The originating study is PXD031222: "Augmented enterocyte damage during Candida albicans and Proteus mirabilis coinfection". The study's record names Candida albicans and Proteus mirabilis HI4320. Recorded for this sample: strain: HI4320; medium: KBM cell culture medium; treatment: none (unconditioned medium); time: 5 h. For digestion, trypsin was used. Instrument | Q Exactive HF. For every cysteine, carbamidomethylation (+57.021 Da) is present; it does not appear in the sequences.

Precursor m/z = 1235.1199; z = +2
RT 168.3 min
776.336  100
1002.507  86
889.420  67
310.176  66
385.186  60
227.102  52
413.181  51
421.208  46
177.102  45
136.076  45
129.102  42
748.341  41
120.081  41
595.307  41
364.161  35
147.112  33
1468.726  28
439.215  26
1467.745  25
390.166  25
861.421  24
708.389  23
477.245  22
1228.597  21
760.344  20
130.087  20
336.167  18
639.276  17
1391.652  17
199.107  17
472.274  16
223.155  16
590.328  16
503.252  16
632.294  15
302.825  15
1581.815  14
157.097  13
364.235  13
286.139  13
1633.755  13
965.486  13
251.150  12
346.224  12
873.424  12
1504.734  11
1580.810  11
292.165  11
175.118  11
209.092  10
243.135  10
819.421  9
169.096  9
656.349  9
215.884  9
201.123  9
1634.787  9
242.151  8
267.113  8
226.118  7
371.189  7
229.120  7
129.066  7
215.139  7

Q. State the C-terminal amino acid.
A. Lysine, i.e. K.

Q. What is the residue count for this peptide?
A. Residue count: 21.

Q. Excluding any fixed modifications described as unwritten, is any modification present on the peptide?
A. Yes (cyclisation to pyroglutamate on the N-terminus).

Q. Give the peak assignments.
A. 147.11 is y1, 310.18 is y2, 439.22 is y3, 595.31 is y5, 708.39 is y6, 965.49 is y8, 1467.75 is y12, 1580.81 is y13, 209.09 is b2, 413.18 is b4, 639.28 is b6, 776.34 is b7, 889.42 is b8, 1002.51 is b9, 1228.60 is b11, 1391.65 is b12, 1504.73 is b13, 129.10 is y1-H2O, 130.09 is y1-NH3, 292.17 is y2-H2O, 421.21 is y3-H2O, 819.42 is y7-NH3, 385.19 is a4, 748.34 is a7, 861.42 is a8, 157.10 is internal-GV, 199.11 is internal-PE-CO, 201.12 is internal-VE-CO, 215.14 is internal-LE-CO, 223.16 is internal-HI-CO, 227.10 is internal-PE, 229.12 is internal-VE, 242.15 is internal-QL, 243.14 is internal-LE, 251.15 is internal-HI, 286.14 is internal-GVE, 364.16 is internal-PEH, 364.24 is internal-HIL, 371.19 is internal-LEQ, 390.17 is internal-PEY, 477.25 is internal-PEHI, 503.25 is internal-LPEY, 590.33 is internal-PEHIL, 632.29 is internal-PEYLE, 760.34 is internal-PEYLEQ, 120.08 is imm(F), 136.08 is imm(Y), 1581.82 is y13 13C

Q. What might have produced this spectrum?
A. [-17.0265]-QPGFPEHILPEYLEQLGVEYK [almost certain, 99%]

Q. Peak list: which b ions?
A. b2, b4, b6, b7, b8, b9, b11, b12 and b13.

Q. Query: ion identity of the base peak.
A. The peak at m/z 776.336 belongs to b7, i.e. the first 7 residues (QPGFPEH), charge 1+.